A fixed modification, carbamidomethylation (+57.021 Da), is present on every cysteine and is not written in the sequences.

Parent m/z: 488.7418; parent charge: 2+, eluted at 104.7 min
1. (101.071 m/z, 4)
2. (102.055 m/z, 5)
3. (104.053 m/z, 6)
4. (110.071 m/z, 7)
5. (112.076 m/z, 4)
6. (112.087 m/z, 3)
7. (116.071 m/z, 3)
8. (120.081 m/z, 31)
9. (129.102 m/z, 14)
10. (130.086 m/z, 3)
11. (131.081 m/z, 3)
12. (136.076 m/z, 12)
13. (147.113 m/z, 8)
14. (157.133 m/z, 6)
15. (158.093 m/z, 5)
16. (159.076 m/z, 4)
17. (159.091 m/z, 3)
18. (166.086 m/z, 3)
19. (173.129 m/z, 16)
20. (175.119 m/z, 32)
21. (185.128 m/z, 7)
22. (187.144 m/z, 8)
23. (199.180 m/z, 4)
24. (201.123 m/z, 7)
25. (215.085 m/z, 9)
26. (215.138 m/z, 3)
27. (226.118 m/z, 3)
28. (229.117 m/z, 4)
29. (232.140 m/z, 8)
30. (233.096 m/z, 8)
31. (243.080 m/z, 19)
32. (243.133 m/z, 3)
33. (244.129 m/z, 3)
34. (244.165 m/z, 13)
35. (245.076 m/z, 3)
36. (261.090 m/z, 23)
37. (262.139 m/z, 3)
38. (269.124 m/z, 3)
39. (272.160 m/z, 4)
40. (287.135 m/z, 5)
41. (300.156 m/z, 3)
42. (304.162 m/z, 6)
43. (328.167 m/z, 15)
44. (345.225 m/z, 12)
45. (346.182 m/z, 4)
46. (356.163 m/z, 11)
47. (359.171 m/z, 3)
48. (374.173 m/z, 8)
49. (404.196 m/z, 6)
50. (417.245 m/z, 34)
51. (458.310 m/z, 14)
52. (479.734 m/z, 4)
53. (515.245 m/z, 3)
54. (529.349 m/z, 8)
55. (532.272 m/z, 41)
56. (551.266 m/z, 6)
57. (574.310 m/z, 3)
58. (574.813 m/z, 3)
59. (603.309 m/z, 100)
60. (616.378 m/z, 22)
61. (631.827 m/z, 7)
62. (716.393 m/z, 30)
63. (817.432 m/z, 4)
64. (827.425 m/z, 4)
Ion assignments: {"175.119": "y1 +R", "304.162": "y2 +E", "417.245": "y3 +I", "532.272": "y4 +D", "603.309": "y5 +A", "716.393": "y6 +L", "261.090": "b2 +(fo)-MT", "374.173": "b3 +L", "158.093": "y1-17", "287.135": "y2-17", "515.245": "y4-17", "243.080": "b2-18", "356.163": "b3-18", "233.096": "a2", "346.182": "a3", "479.734": "precursor-18^2+", "157.133": "int(LA-28)", "185.128": "int(LA)", "187.144": "int(TL-28)", "201.123": "int(DI-28)", "215.138": "int(TL)", "229.117": "int(DI)", "243.133": "int(IE)", "300.156": "int(LAD)", "102.055": "imm. E", "104.053": "imm. M", "112.087": "imm. R-17"}
Candidate peptides:
1. (fo)-MTLADIER [0.75]
2. MT(fo)LADIER [0.10]
Localization is not certain.
Taxon: Mus musculus; Observed mass: 975.469 Da

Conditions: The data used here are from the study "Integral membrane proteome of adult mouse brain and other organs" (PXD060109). The sample was obtained from Mus musculus. Sample conditions: genotype: wild type; material: heart; extract: integral membrane fraction (carbonate-extracted); time: adult. The peptides result from digestion with trypsin.